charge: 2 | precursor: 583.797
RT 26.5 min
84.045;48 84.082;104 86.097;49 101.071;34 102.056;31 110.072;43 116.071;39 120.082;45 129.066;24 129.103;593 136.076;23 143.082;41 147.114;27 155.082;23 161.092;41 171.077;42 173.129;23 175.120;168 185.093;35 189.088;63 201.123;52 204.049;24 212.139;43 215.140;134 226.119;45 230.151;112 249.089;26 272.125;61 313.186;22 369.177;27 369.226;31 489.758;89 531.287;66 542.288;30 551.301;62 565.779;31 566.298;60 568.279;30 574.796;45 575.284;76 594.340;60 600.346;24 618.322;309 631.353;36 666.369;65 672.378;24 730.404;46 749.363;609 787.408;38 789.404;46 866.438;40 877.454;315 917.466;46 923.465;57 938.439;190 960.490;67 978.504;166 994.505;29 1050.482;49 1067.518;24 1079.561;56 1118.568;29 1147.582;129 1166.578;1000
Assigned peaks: 175.120 y1; 531.287 y4; 618.322 y5; 749.363 y6; 877.454 y7; 978.504 y8; 489.758 y8 2+; 1079.561 y9; 189.088 b2; 960.490 y8-H2O; 171.077 b2-H2O; 272.125 b3-H2O; 161.092 a2; 574.796 prec-H2O 2+; 575.284 prec-NH3 2+; 84.045 Imm-E-H2O; 84.082 Imm-K-NH3; 86.097 Imm-L/I; 102.056 Imm-E
Hits: {"STTKMSLNER": 0.99}
Modifications: none | Formula: C46H83N15O18S | Calculated monoisotopic mass: 1165.5761 Da | Intensity explained: 40% | Protein match: Chromatin target of PRMT1 protein (CHTOP, Q9Y3Y2) | Location: 13-22 | Organism: Homo sapiens | Order taken from the database: L7-E9

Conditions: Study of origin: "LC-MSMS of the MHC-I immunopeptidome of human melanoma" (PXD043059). Species sampled: Homo sapiens. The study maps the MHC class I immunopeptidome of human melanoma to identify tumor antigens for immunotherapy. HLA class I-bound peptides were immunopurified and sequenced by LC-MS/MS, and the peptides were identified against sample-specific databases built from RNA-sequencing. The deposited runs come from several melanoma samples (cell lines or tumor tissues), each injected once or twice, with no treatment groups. The sample: extract: MHC class I immunoprecipitated peptides. The peptides were measured without protease digestion. What were the spectra measured on? orbitrap.